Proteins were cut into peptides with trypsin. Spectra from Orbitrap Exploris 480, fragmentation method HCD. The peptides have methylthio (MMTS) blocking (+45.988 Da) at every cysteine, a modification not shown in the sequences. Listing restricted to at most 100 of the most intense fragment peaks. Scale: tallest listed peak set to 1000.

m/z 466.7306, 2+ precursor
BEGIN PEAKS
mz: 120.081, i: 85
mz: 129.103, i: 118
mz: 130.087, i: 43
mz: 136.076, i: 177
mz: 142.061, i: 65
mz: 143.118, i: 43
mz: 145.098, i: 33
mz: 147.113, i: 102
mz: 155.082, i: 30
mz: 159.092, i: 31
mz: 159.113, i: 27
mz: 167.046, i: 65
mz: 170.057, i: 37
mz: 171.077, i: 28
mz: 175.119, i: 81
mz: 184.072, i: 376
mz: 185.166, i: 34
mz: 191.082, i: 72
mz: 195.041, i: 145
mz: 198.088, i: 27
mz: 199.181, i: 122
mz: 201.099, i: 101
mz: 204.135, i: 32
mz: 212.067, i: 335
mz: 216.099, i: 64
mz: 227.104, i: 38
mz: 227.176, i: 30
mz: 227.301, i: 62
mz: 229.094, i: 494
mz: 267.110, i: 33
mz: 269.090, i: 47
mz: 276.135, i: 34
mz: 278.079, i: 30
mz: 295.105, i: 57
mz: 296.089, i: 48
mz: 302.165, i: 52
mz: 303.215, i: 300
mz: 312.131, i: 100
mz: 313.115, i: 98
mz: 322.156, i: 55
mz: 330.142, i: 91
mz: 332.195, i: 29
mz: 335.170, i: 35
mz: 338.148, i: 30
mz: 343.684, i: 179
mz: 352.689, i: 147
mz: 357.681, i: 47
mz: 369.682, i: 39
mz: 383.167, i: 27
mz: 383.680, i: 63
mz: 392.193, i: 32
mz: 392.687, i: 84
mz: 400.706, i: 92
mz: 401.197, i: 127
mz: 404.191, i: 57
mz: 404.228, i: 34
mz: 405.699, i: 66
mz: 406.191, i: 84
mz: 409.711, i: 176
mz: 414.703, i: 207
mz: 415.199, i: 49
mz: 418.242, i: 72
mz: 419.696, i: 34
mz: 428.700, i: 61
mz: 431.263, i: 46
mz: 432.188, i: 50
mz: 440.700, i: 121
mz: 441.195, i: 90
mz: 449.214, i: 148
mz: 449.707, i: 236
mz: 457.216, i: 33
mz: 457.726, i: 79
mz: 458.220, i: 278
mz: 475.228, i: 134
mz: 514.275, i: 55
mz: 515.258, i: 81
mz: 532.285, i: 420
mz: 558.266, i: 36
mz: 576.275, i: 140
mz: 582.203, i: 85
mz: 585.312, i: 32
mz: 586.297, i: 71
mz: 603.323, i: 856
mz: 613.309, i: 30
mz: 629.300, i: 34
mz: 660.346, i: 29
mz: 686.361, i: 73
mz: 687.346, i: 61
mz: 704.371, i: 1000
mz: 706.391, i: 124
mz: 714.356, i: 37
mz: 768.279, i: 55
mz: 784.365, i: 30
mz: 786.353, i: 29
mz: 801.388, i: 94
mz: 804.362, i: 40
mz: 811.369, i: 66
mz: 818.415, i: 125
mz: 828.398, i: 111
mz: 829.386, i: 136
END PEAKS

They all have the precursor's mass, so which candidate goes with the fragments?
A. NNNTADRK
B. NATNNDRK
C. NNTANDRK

Option: C; peptide: NNTANDRK. b and y ions matched in the spectrum: 9 for A, 7 for B and 13 for C.

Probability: 0.99
What each peak is: 129.103 y1-H2O; 130.087 y1-NH3; 147.113 y1; 198.088 internal NT-H2O; 201.099 a2; 212.067 b2-NH3; 216.099 internal NT; 229.094 b2; 302.165 y5++; 303.215 y2; 312.131 b3-H2O; 313.115 b3-NH3; 330.142 b3; 343.684 y6-H2O++; 352.689 y6++; 383.167 b4-H2O; 400.706 y7-H2O++; 401.197 y7-NH3++; 409.711 y7++; 418.242 y3; 457.216 internal ANDR; 457.726 prec-H2O++; 458.220 prec-NH3++; 514.275 y4-H2O; 515.258 y4-NH3; 532.285 y4; 585.312 y5-H2O; 586.297 y5-NH3; 603.323 y5; 686.361 y6-H2O; 687.346 y6-NH3; 704.371 y6; 786.353 b7; 801.388 y7-NH3; 818.415 y7